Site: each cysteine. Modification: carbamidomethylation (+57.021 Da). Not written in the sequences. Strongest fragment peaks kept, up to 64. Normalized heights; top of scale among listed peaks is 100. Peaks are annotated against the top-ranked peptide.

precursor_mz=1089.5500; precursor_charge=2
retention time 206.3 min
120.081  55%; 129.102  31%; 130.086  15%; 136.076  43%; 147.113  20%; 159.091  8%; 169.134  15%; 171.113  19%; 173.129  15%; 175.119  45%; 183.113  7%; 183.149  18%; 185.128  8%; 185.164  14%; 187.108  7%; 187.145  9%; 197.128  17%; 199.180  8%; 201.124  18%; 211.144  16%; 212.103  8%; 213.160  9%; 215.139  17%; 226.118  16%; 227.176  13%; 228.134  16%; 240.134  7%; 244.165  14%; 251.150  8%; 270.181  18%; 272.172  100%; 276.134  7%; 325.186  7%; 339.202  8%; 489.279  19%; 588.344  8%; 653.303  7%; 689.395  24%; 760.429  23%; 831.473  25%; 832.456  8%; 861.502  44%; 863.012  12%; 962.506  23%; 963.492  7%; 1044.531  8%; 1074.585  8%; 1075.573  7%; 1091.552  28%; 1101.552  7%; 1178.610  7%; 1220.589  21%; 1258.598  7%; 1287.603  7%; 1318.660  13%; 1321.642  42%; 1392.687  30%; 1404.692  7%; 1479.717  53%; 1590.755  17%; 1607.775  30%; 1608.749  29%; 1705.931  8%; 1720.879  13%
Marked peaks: 175.119 is y1 +R, 489.279 is y5, 588.344 is y6 +V, 689.395 is y7 +T, 760.429 is y8 +A, 831.473 is y9 +A, 962.506 is y10 +M, 1091.552 is y11 +Q(+0.98), 1220.589 is y12 +E, 1321.642 is y13 +T, 1392.687 is y14 +A, 1479.717 is y15 +S, 1607.775 is y16 +Q, 1720.879 is y17 +L, 171.113 is b2 +GL, 270.181 is b3 +V, 1590.755 is b16, 339.202 is b4-H2O, 228.134 is int. VAG
Interpretation: GLVSTLQSATEQ(+0.98)MAATVAGSVR
Estimated probability: 0.99
PTMs: deamidation on Q12; Chemical formula: C90H156N26O34S; Calculated mass: 2177.0998 Da; Error: -6.6 ppm; Intensity explained: 39%; Backbone bonds with an ion: 16 of 21

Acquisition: Species sampled: Homo sapiens. Recorded for this sample: run type: fraction series; strain: HEK293; material: cells; dose: 250 µg peptide; fraction: 05. Proteolysis: trypsin. Dissociation method: HCD.